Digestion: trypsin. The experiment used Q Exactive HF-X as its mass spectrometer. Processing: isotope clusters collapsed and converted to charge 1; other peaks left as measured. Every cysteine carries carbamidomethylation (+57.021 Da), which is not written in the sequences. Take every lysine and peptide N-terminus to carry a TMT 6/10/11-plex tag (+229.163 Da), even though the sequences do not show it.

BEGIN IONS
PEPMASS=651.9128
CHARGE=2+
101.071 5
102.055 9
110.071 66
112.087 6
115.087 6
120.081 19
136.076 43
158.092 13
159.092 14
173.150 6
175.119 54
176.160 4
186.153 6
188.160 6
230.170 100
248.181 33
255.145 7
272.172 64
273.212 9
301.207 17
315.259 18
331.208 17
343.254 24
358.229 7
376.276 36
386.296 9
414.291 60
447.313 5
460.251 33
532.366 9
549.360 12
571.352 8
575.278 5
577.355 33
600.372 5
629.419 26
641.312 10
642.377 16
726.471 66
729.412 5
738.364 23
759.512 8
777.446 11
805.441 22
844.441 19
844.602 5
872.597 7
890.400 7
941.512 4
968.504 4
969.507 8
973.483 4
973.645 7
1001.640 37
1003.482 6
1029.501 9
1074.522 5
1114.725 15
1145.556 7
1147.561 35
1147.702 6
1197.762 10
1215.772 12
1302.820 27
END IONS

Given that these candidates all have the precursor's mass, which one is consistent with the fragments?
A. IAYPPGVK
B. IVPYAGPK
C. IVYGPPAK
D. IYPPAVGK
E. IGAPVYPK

A - IAYPPGVK.

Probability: 99%
Marked peaks: 136.076 [Y immonium] | 230.170 [whole tag] | 315.259 [a1] | 343.254 [b1] | 376.276 [y1] | 386.296 [a2] | 414.291 [b2] | 532.366 [y3] | 549.360 [a3] | 577.355 [b3] | 629.419 [y4] | 726.471 [y5] | 1302.820 [parent]